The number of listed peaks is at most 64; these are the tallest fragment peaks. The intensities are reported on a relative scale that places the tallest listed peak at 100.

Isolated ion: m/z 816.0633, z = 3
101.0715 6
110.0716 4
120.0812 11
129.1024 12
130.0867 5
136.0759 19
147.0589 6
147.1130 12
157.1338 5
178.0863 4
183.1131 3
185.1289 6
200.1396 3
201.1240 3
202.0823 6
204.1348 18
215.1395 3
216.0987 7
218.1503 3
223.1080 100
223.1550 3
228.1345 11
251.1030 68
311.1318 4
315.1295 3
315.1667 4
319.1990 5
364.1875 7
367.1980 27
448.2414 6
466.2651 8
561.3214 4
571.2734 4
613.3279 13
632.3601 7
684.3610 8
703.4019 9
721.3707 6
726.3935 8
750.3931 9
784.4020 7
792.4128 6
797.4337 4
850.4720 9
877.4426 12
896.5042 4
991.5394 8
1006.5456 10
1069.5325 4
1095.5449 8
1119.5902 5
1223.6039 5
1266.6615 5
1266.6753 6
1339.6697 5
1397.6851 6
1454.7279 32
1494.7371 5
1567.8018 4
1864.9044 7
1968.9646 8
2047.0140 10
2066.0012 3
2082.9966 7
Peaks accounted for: 147.1130 -> y1 | 204.1348 -> y2 | 367.1980 -> y3 | 466.2651 -> y4 | 613.3279 -> y5 | 750.3931 -> y6 | 991.5394 -> y8 | 1119.5902 -> y9 | 1266.6615 -> y10 | 1397.6851 -> y11 | 1454.7279 -> y12 | 1567.8018 -> y13 | 784.4020 -> y13++ | 877.4426 -> y15++ | 1968.9646 -> y17 | 2082.9966 -> y18 | 251.1030 -> b2 | 364.1875 -> b3 | 129.1024 -> y1-H2O | 130.0867 -> y1-NH3 | 1864.9044 -> y16-NH3 | 2066.0012 -> y18-NH3 | 223.1080 -> a2 | 1223.6039 -> precursor++ | 200.1396 -> IN-CO internal | 202.0823 -> NS internal | 216.0987 -> SQ internal | 228.1345 -> IN internal | 315.1295 -> QGE internal | 315.1667 -> INS internal | 101.0715 -> Imm-Q | 110.0716 -> Imm-H | 120.0812 -> Imm-F | 136.0759 -> Imm-Y
Putative peptide: SYINSQGEIGMFQLQHFVYGK [firm]
Modifications: none
Theoretical neutral mass: 2445.1787 Da
Error: -4.3 ppm
Source protein: Formamidopyrimidine-DNA glycosylase (mutM, O34403)
Observed mass: 2445.168 Da

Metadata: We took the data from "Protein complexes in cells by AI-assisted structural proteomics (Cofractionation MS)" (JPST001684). The sample is from Bacillus subtilis subsp. subtilis str. 168. Recorded for this sample: strain: 168. The protease here was trypsin. Acquisition was done on Q Exactive.